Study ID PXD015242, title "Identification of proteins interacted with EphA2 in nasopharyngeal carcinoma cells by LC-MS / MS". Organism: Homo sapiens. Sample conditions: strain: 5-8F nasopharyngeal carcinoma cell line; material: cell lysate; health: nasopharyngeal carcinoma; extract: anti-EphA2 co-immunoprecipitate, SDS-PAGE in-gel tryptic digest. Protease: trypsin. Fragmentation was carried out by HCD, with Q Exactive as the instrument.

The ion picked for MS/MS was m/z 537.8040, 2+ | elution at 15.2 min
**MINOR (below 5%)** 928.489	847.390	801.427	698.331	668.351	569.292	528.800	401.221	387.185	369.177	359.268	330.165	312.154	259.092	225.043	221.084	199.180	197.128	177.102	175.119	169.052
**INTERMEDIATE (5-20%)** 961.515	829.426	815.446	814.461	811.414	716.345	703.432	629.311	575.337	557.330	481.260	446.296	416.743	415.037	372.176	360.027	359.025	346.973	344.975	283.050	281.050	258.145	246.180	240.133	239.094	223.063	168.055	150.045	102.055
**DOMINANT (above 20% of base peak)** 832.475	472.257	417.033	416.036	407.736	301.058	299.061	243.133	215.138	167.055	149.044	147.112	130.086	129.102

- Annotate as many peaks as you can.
  imm E at 102.055, y(1)-H2O at 129.102, y(1)-NH3 at 130.086, y(1) at 147.112, a(2) at 215.138, int. EK-H2O at 240.133, b(2) at 243.133, y(2) at 246.180, int. EK at 258.145, int. EE at 259.092, int. ESL-H2O at 312.154, int. ESL at 330.165, y(3) at 359.268, int. EEK-H2O at 369.177, b(3) at 372.176, int. EEK at 387.185, y(7)-H2O 2+ at 407.736, y(7) 2+ at 416.743, y(4) at 446.296, y(8)-H2O 2+ at 472.257, y(8) 2+ at 481.260, p-H2O 2+ at 528.800, y(5)-H2O at 557.330, y(5) at 575.337, b(5) at 629.311, b(6)-H2O at 698.331, y(6) at 703.432, b(6) at 716.345, a(7) at 801.427, b(7)-H2O at 811.414, y(7)-H2O at 814.461, y(7)-NH3 at 815.446, b(7) at 829.426, y(7) at 832.475, b(8) at 928.489, y(8) at 961.515

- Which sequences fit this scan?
    LEEKESLVK, probability 99%

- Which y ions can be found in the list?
  y1, y2, y3, y4, y5, y6, y7 and y8.

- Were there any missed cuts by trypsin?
  1 missed: after K4.

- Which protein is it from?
  Protein CIP2A (CIP2A, Q8TCG1), residues 864 to 872.